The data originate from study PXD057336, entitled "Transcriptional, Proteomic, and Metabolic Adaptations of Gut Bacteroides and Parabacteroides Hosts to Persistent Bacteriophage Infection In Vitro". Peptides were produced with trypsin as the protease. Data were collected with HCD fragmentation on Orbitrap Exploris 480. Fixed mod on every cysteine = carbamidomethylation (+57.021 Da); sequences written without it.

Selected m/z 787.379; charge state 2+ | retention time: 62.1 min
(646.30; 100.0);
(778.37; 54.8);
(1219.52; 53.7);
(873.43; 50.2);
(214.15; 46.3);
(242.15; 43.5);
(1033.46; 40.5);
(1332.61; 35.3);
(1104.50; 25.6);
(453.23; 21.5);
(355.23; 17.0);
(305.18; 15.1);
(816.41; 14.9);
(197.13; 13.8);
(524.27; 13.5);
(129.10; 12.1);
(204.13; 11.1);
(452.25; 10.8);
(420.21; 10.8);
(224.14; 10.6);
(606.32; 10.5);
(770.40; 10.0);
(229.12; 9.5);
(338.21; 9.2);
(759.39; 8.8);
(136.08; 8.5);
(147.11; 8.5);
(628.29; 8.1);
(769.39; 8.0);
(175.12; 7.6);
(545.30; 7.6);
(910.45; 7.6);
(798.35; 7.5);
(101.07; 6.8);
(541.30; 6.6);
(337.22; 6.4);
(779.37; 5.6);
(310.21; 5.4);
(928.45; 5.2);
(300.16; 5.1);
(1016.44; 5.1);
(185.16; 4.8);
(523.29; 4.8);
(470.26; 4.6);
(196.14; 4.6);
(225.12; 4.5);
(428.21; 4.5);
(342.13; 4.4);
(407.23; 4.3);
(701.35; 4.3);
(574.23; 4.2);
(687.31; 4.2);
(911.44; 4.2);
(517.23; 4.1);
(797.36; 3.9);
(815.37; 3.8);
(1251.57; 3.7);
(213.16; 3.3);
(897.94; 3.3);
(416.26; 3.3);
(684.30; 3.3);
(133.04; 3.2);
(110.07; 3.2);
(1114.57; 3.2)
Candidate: QLIDACGGLPEDTGK
Probability: 0.99
Mods: only the fixed ones
Elemental formula: C65H108N18O25S
Theoretical neutral mass: 1572.7454 Da
Intensity explained: 85%
Cleavages seen: 12 of 14
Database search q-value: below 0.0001
Neutral mass: 1572.743 Da
Stretches of unproven order: Q1-L2, P10-E11
Fragment matches: 101.07 is a1, 129.10 is y1-18, 133.04 is immonium C(cam), 147.11 is y1, 204.13 is y2, 214.15 is a2, 224.14 is b2-18, 225.12 is b2-17, 229.12 is internal ID, 242.15 is b2, 300.16 is internal IDA, 305.18 is y3, 337.22 is b3-18, 338.21 is b3-17, 342.13 is internal PED, 355.23 is b3, 420.21 is y4, 428.21 is y9-18^2, 452.25 is b4-18, 453.23 is b4-17, 470.26 is b4, 517.23 is y10^2, 523.29 is b5-18, 524.27 is b5-17, 541.30 is b5, 628.29 is y6-18, 646.30 is y6, 684.30 is b6-17, 759.39 is y7, 778.37 is precursor-18^2, 797.36 is b8-18, 798.35 is b8-17, 815.37 is b8, 816.41 is y8, 873.43 is y9, 910.45 is b9-18, 928.45 is b9, 1016.44 is y10-17, 1033.46 is y10, 1104.50 is y11, 1219.52 is y12, 1251.57 is b12-18, 1332.61 is y13